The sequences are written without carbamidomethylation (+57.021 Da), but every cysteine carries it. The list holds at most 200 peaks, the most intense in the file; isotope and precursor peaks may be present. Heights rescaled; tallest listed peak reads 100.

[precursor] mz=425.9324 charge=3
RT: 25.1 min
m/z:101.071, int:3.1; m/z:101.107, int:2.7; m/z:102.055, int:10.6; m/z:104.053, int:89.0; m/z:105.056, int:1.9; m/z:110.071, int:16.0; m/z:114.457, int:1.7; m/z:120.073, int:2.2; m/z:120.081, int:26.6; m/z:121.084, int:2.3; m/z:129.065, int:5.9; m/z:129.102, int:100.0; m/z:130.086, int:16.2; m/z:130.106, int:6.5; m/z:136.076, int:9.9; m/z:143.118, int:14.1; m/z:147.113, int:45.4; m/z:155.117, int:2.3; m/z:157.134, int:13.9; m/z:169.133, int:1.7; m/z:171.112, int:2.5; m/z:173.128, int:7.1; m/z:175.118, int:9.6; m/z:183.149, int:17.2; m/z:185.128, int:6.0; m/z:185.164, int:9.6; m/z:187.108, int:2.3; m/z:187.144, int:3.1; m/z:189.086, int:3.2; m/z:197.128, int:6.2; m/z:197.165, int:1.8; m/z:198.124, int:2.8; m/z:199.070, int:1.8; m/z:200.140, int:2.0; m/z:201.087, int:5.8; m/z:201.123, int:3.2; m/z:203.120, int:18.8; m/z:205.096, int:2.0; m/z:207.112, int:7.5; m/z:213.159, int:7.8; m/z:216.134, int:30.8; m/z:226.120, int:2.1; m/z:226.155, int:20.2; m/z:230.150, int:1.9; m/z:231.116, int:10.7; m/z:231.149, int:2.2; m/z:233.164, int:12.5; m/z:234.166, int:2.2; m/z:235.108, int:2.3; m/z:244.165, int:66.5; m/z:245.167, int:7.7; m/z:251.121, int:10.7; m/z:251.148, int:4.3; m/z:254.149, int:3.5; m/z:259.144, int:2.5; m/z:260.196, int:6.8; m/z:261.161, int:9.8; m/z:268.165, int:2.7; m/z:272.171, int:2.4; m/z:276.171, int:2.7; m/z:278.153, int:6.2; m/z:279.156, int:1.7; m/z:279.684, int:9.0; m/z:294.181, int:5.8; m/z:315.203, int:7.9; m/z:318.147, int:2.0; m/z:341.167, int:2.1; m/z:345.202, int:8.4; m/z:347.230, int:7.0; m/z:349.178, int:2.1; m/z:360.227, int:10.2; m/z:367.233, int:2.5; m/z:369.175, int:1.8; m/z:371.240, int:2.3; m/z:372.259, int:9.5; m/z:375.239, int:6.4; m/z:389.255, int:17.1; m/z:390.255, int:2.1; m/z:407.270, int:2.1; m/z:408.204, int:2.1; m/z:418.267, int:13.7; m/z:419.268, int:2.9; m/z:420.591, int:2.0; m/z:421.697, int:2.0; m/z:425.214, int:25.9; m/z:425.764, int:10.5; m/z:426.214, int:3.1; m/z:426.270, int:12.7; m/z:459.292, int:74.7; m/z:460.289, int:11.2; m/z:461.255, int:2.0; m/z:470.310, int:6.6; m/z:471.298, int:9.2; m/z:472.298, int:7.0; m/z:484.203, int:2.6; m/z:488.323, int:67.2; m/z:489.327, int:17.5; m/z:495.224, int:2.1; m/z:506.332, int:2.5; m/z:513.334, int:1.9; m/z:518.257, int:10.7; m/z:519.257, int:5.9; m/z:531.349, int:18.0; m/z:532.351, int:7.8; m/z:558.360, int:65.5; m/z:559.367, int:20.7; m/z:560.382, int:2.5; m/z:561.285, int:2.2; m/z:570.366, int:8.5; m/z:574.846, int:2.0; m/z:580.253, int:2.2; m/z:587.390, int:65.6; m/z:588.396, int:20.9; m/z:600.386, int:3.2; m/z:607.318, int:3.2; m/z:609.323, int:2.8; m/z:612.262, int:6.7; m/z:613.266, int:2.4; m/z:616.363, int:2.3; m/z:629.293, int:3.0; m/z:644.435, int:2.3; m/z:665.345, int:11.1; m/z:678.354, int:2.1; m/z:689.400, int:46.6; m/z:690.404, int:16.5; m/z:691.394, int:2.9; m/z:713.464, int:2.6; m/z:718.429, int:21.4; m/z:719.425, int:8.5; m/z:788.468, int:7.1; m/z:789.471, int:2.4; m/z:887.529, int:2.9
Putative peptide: KFIVVMVSKPK (confidence 0.99)
Mods: none | Calculated monoisotopic mass: 1274.7785 Da | Share of listed intensity explained: 70% | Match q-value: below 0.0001 | Source protein: UV excision repair protein RAD23 (NEZAVI_LOCUS6097, A0A9P0H5P4) | Location: 67-77 | Species: Nezara viridula | Measured neutral mass: 1274.775 Da
Identified fragments: 147.113 is y1; 244.165 is y2; 372.259 is y3; 459.292 is y4; 230.150 is y4²⁺; 558.360 is y5; 279.684 is y5²⁺; 689.400 is y6; 345.202 is y6²⁺; 788.468 is y7; 887.529 is y8; 276.171 is b2; 389.255 is b3; 488.323 is b4; 587.390 is b5; 718.429 is b6; 129.102 is y1-H2O; 130.086 is y1-NH3; 226.155 is y2-H2O; 259.144 is b2-NH3; 371.240 is b3-H2O; 470.310 is b4-H2O; 471.298 is b4-NH3; 570.366 is b5-NH3; 101.107 is a1; 185.164 is int. IV-CO; 187.108 is int. VS; 198.124 is int. SK-H2O; 203.120 is int. VM-CO; 213.159 is int. IV; 216.134 is int. SK; 231.116 is int. VM; 233.164 is int. FI-CO; 261.161 is int. FI; 315.203 is int. VSK; 318.147 is int. MVS; 360.227 is int. FIV; 104.053 is immonium M; 120.081 is immonium F; 105.056 is immonium M isotope; 121.084 is immonium F isotope; 130.106 is y1-H2O isotope; 234.166 is int. FI-CO isotope; 245.167 is y2 isotope; 390.255 is b3 isotope; 489.327 is b4 isotope; 559.367 is y5 isotope; 588.396 is b5 isotope; 690.404 is y6 isotope; 719.425 is b6 isotope; 789.471 is y7 isotope
Probable second peptide in the scan: KEENQLIASLK [z=3] - 260.196 is y2; 347.230 is y3; 418.267 is y4; 531.349 is y5; 644.435 is y6

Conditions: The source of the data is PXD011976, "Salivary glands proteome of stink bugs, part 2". The material is from Nezara viridula. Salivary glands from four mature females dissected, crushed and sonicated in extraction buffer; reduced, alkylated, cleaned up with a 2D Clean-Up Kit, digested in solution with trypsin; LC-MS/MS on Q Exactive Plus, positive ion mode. The sample: material: salivary glands; sex and stage: mature female; extract: soluble protein extract, trypsin digest. Enzyme used for proteolysis: trypsin. Mass spectrometer used: Q Exactive Plus.